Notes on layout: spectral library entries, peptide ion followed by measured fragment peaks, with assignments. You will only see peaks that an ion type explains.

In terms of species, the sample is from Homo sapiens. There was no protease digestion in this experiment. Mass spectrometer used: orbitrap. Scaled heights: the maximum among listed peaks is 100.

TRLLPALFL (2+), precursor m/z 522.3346
120.081|100.0 "imm. F"
132.102|6.6 "y1"
141.102|1.3 "PA-CO internal"
169.097|3.9 "PA internal"
241.130|3.8 "b2-NH3"
258.156|2.4 "b2"
261.160|1.0 "y2-H2O"
279.171|13.1 "y2"
282.181|2.1 "LPA internal"
326.710|1.3 "b6++"
354.214|4.6 "b3-NH3"
371.240|2.0 "b3"
456.329|3.9 "a4"
467.297|2.1 "b4-NH3"
484.324|10.0 "b4"
581.376|4.0 "b5"
624.419|21.7 "a6"
652.414|48.1 "b6"
737.503|70.0 "a7"
765.498|47.1 "b7"
884.572|13.8 "a8"
912.566|4.4 "b8"
Estimated probability: 99%

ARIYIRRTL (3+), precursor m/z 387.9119
112.087|4.0 "imm. R-NH3"
132.102|4.1 "y1"
136.076|38.8 "imm. Y"
211.119|20.0 "b2-NH3"
228.146|19.1 "b2"
313.235|7.1 "a3"
341.229|14.1 "b3"
476.298|21.5 "a4"
504.293|24.6 "b4"
528.325|23.5 "y4-NH3"
617.378|3.1 "b5"
641.408|9.3 "y5-NH3"
773.479|8.5 "b6"
804.471|12.7 "y6-NH3"
821.498|30.2 "y6"
912.553|8.1 "b7-NH3"
929.579|12.9 "b7"
934.582|37.2 "y7"
1013.600|8.1 "b8-NH3"
1073.656|23.8 "y8-NH3"
1161.719|100.0 "parent"
Estimated probability: 99%

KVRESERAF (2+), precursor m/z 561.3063
112.087|3.4 "imm. R-NH3"
120.081|3.4 "imm. F"
166.086|3.0 "y1"
237.124|1.7 "y2"
384.271|1.4 "b3"
393.225|1.5 "y3"
434.735|3.2 "b7-NH3++"
478.766|2.5 "b8++"
552.303|1.6 "parent-H2O++"
609.297|2.8 "y5"
701.394|1.0 "a6"
729.388|1.8 "b6"
738.340|5.8 "y6"
868.464|2.2 "b7-NH3"
877.416|4.2 "y7-NH3"
885.489|7.4 "b7"
939.498|2.9 "b8-NH3"
976.484|6.8 "y8-NH3"
1121.608|100.0 "parent"
Estimated probability: 99%

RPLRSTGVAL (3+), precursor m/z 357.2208
112.087|1.3 "imm. R-NH3"
132.102|28.0 "y1"
203.139|4.3 "y2"
262.177|1.8 "b4++"
375.722|1.4 "b7-H2O++"
376.214|1.4 "b7-NH3++"
506.319|1.1 "b4-NH3"
612.345|1.1 "PLRSTG internal"
694.398|1.2 "b6-NH3"
740.451|16.2 "a7"
751.420|9.3 "b7-NH3"
768.448|45.1 "b7"
839.520|100.0 "a8"
849.504|3.5 "b8-H2O"
850.492|1.7 "b8-NH3"
867.516|17.8 "b8"
910.558|39.4 "a9"
938.552|8.6 "b9"
Estimated probability: 99%

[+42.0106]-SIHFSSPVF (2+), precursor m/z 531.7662
110.071|53.9 "imm. H"
120.081|100.0 "imm. F"
166.086|62.8 "y1"
169.134|8.3 "PV-CO internal"
197.129|4.6 "PV internal"
223.156|1.9 "IH-CO internal"
225.123|1.8 "b2-H2O"
251.150|1.8 "IH internal"
257.140|2.8 "HF-CO internal"
285.135|9.5 "HF internal"
298.645|2.2 "b5-H2O++"
352.198|9.2 "a3"
362.182|2.7 "b3-H2O"
380.193|74.7 "b3"
398.219|1.6 "IHF internal"
459.199|3.4 "HFSS internal"
499.266|4.2 "a4"
527.261|47.5 "b4"
596.282|21.2 "b5-H2O"
614.292|21.0 "b5"
673.330|4.4 "a6"
683.315|68.8 "b6-H2O"
701.325|28.6 "b6"
780.366|3.5 "b7-H2O"
Estimated probability: 99%

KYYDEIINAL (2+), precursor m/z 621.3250
132.102|49.5 "y1"
136.076|100.0 "imm. Y"
203.139|21.1 "y2"
299.172|7.2 "y3-H2O"
358.161|8.1 "DEI internal"
408.140|21.4 "YDE internal"
455.229|7.5 "b3"
521.224|16.1 "YDEI internal"
570.256|18.1 "b4"
571.203|11.8 "YYDE internal"
671.303|8.5 "a5"
681.288|13.4 "b5-H2O"
699.298|40.7 "b5"
784.387|35.0 "a6"
794.372|15.2 "b6-H2O"
812.382|75.6 "b6"
897.471|5.7 "a7"
925.467|21.9 "b7"
1039.512|8.8 "b8"
Estimated probability: 99%